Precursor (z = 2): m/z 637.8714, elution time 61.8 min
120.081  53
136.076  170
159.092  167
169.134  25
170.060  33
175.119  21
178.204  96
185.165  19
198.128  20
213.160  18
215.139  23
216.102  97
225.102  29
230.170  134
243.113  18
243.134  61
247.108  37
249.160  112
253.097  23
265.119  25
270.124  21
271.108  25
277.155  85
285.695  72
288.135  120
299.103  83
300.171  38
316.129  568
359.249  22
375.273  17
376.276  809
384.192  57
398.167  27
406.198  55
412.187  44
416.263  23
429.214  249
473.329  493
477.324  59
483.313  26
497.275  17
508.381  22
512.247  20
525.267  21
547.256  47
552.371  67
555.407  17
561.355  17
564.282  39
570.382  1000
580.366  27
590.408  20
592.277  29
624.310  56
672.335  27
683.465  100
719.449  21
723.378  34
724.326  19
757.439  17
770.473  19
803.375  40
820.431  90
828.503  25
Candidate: WELYIPPK(tmt)
Confidence: confident
Modifications: a TMT 6/10/11-plex tag on K8; Elemental formula: C61[13C]4H96N11[15N]O14; Mass error: +0.7 ppm; Share of listed intensity explained: 73%; Precursor neutral mass: 1273.728 Da; Order not fixed by the main ion series: W1-E2
Interpreted peaks:
120.081  53 = none
136.076  170 = immonium Y
159.092  167 = immonium W
169.134  25 = none
170.060  33 = none
175.119  21 = none
178.204  96 = none
185.165  19 = none
198.128  20 = none
213.160  18 = none
215.139  23 = EL-CO internal
216.102  97 = none
225.102  29 = none
230.170  134 = intact tag
243.113  18 = none
243.134  61 = EL internal
247.108  37 = none
249.160  112 = LY-CO internal
253.097  23 = none
265.119  25 = none
270.124  21 = none
271.108  25 = none
277.155  85 = LY internal
285.695  72 = none
288.135  120 = a2
299.103  83 = none
300.171  38 = none
316.129  568 = b2
359.249  22 = y1-NH3
375.273  17 = none
376.276  809 = y1
384.192  57 = none
398.167  27 = none
406.198  55 = ELY internal
412.187  44 = none
416.263  23 = none
429.214  249 = b3
473.329  493 = y2
477.324  59 = none
483.313  26 = none
497.275  17 = none
508.381  22 = none
512.247  20 = none
525.267  21 = none
547.256  47 = none
552.371  67 = y3-H2O
555.407  17 = none
561.355  17 = none
564.282  39 = a4
570.382  1000 = y3
580.366  27 = none
590.408  20 = none
592.277  29 = b4
624.310  56 = none
672.335  27 = none
683.465  100 = y4
719.449  21 = none
723.378  34 = none
724.326  19 = none
757.439  17 = none
770.473  19 = none
803.375  40 = none
820.431  90 = none
828.503  25 = none

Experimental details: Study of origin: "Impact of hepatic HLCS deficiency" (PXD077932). The sample material stems from Mus musculus. The protease here was trypsin. The measurements used Orbitrap Fusion Lumos as the mass spectrometer and HCD for fragmentation.